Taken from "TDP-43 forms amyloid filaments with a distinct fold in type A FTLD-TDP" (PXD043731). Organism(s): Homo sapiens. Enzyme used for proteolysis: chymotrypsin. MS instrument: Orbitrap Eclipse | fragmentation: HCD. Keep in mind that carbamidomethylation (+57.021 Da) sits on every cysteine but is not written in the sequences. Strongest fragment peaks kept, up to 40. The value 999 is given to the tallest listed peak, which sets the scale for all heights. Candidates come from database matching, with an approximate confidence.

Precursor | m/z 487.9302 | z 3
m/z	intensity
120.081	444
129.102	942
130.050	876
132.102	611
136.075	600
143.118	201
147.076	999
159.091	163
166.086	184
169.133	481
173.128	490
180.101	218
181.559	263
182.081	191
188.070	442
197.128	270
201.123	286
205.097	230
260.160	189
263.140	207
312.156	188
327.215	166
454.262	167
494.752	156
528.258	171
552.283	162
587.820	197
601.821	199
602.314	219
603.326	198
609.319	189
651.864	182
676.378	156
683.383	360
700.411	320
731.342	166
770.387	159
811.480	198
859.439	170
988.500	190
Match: KAECLEKFPVIQ (probable)
Modified residues: only the fixed ones
Formula: C66H108N16O19S
Precursor mass error: -0.7 ppm
Share of listed intensity explained: 31%
Backbone bonds with an ion: 5 of 11
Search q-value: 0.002
From protein: Serine/threonine-protein phosphatase 2A activator (PTPA, Q15257)
Species: Homo sapiens
Measured neutral mass: 1460.769 Da
Cleavage: one end was not made by the enzyme
Stretches of unproven order: K1-E6, F8-P9
Fragment matches:
120.081  imm F
130.050  y1-NH3
147.076  y1
260.160  y2
312.156  b3-NH3
494.752  b8-H2O 2+
552.283  b9 2+
601.821  b10 2+
731.342  b6
859.439  b7
988.500  b8-H2O